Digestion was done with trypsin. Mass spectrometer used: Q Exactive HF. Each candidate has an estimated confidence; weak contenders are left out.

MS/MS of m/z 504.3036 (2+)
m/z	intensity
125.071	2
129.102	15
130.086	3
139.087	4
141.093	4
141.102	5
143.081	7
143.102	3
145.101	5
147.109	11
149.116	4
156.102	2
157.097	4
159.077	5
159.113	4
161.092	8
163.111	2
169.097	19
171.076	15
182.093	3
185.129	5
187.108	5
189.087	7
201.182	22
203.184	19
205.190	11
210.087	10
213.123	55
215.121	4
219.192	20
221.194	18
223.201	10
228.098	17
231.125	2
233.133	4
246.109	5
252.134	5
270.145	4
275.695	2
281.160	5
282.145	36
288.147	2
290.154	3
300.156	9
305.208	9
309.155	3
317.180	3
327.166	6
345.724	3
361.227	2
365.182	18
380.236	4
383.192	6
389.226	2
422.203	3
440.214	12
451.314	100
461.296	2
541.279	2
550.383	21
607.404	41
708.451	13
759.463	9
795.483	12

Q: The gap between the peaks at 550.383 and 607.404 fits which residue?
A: The gap equals 57.021 and corresponds to glycine (G), which has a residue mass of 57.021.

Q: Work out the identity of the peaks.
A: 451.314 = y1 | 213.123 = b2 | 607.404 = y3 | 282.145 = b3-18 | 550.383 = y2 | 169.097 = int. VS-18 | 228.098 = int. STG-18 | 129.102 = int. GV-28 | 171.076 = int. ST-18 | 708.451 = y4 | 795.483 = y5 | 440.214 = b5-18 | 300.156 = b3 | 305.208 = cleaved tag | 161.092 = int. ST-28 | 189.087 = int. ST | 383.192 = b4-18 | 187.108 = int. VS | 185.129 = a2 | 159.077 = int. TG | 246.109 = int. STG | 157.097 = int. GV | 159.113 = int. VS-28 | 345.724 = y4-18(2+)

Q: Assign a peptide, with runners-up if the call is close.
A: {"[Acetyl]-AVSTGVK[iTRAQ8plex]": "secure, 99%"}

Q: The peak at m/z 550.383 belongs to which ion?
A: m/z 550.383 is labelled y2, which refers to the last 2 residues (VK), charge 1+.